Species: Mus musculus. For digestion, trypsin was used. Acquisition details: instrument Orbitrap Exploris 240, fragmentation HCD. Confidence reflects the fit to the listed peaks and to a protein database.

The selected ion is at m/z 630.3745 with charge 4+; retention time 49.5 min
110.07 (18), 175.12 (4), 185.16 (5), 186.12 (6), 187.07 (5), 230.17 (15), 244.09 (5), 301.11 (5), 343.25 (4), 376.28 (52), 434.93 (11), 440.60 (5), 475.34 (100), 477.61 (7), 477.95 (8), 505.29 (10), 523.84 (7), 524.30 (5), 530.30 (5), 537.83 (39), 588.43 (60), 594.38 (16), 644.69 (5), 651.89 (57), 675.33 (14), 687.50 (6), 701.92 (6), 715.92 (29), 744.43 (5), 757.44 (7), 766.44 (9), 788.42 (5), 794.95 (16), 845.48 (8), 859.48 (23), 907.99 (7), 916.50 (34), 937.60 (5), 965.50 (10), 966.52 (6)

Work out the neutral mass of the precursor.
Result 2517.469 Da; calc: (m/z − 1.00728) × 4.

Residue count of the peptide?
18 residues long.

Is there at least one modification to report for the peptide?
Yes, it bears a TMT 6/10/11-plex tag on the N-terminus and a TMT 6/10/11-plex tag on K18.

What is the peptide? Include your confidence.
{"(+229.16)-LERPVIHIDQTGENVIVK(+229.16)": "99%"}

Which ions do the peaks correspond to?
110.07,immonium H
187.07,int. GE
230.17,tag ion
244.09,int. DQ
301.11,int. GEN
343.25,b1
376.28,y1
434.93,b9+++
475.34,y2
477.61,b10+++
477.95,b10+++ M+1
530.30,b12+++
537.83,b7++
588.43,y3
594.38,b8++
651.89,b9++
687.50,y4
715.92,b10++
757.44,b11-H2O++
766.44,b11++
794.95,b12++
859.48,b13++
907.99,b14-NH3++
916.50,b14++
937.60,b6

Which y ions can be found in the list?
y1, y2, y3 and y4.

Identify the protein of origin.
Amine oxidase [flavin-containing] B (Maob, Q8BW75), residues 231 to 248.

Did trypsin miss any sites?
Zero missed sites.

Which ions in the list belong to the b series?
b1, b6, b7, b8, b9, b10, b11, b12, b13 and b14.